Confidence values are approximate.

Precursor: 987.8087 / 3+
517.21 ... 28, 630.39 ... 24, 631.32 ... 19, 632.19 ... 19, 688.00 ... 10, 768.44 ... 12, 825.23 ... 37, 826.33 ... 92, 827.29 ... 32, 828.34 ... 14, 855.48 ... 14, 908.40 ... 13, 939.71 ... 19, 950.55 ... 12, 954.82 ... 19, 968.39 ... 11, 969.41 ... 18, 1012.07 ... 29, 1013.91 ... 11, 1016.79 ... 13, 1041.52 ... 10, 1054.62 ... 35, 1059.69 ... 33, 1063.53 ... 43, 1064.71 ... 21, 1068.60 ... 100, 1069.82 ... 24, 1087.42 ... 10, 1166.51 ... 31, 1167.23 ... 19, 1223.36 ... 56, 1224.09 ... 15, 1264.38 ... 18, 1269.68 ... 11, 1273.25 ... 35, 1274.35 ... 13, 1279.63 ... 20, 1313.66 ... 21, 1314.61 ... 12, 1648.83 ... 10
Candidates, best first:
1. [TMT6plex]-AAASM[Oxidation]GDTLSEQQLGDSDIPVIVY[Phospho]R (prob. 90%)
Molecular formula: C120[13C]4H203N31[15N]O47PS
Monoisotopic mass: 2960.4041 Da
Error: +0.0 ppm
Explained intensity: 69%
Bond coverage: 9 of 24
From protein: Arf-GAP with Rho-GAP domain, ANK repeat and PH domain-containing protein 1 (ARAP1, Q96P48)
Order not shown by the fragments: A1-L9, S10-E11, G15-S17, P20-V21, V23-R25
Explained peaks:
| m/z | ion |
|---|---|
| 1068.60 | b19++ |
| 826.33 | y6 |
| 1223.36 | b22++ |
| 1063.53 | b9 |
| 825.23 | b14++ |
| 1054.62 | y8 |
| 1059.69 | b19-H2O++ |
| 827.29 | y6 13C |
| 1166.51 | b21++ |
| 1012.07 | b18++ |
| 517.21 | y3 |
| 630.39 | y4 |
| 1064.71 | b9 13C |
| 1313.66 | y11 |
| 1279.63 | b11 |
| 954.82 | b17++ |
| 939.71 | y7 |
| 768.44 | b13++ |
| 1314.61 | y11 13C |
| 1648.83 | b14 |

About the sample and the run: Species sampled: Homo sapiens. Sample details: material: washed platelets; clinical group: healthy; extract: phosphotyrosine immunoaffinity enriched peptides. The peptides result from digestion with trypsin. Note that the data were acquired on Orbitrap Fusion ETD with CID fragmentation. Low-resolution MS/MS; allow 0.5 m/z on fragment masses.